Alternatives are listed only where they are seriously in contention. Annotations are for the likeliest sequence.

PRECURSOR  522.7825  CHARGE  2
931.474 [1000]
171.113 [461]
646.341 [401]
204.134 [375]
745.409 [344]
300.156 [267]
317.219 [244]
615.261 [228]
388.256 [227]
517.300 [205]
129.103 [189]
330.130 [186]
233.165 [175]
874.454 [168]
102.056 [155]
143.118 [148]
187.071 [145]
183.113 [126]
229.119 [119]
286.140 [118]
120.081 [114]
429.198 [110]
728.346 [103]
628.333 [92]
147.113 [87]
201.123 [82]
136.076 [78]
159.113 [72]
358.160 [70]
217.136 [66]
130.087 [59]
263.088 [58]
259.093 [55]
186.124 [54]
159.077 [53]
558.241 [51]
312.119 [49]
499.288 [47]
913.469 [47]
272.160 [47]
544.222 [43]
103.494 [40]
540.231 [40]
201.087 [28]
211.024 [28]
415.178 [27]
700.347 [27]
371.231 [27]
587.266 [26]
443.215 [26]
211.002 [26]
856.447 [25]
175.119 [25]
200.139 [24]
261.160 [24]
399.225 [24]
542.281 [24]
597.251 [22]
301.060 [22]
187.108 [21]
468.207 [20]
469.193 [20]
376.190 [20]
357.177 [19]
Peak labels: 147.113 [y1 +K] | 204.134 [y2 +G] | 317.219 [y3 +I] | 388.256 [y4 +A] | 517.300 [y5 +E] | 646.341 [y6 +E] | 745.409 [y7 +V] | 874.454 [y8 +E] | 931.474 [y9 +G] | 171.113 [b2 +IG] | 300.156 [b3 +E] | 399.225 [b4 +V] | 728.346 [b7 +EEA] | 129.103 [y1-H2O] | 130.087 [y1-NH3] | 186.124 [y2-H2O] | 187.108 [y2-NH3] | 371.231 [y4-NH3] | 499.288 [y5-H2O] | 628.333 [y6-H2O] | 856.447 [y8-H2O] | 913.469 [y9-H2O] | 143.118 [a2] | 272.160 [a3] | 159.077 [int GE-CO] | 187.071 [int GE] | 201.087 [int EA] | 201.123 [int EV-CO] | 229.119 [int EV] | 259.093 [int EE] | 286.140 [int GEV] | 312.119 [int EEA-H2O] | 330.130 [int EEA] | 358.160 [int EVE] | 429.198 [int VEEA] | 443.215 [int EEAI] | 102.056 [immonium E]
Ranked matches:
1. IGEVEEAIGK: 0.99
Elemental formula: C45H77N11O17
Source protein: 4-hydroxybutyrate CoA transferase (cat2, Q185L2)
Position in protein: 190-199
Order taken from the database: none

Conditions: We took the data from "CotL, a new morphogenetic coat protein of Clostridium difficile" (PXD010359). This sample is of Clostridioides difficile 630 origin. Recorded for this sample: strain: 630; material: spores; extract: total spore proteins, urea 8 M. The proteins had been digested by trypsin. Fragmentation was carried out by HCD, with Q Exactive HF as the instrument.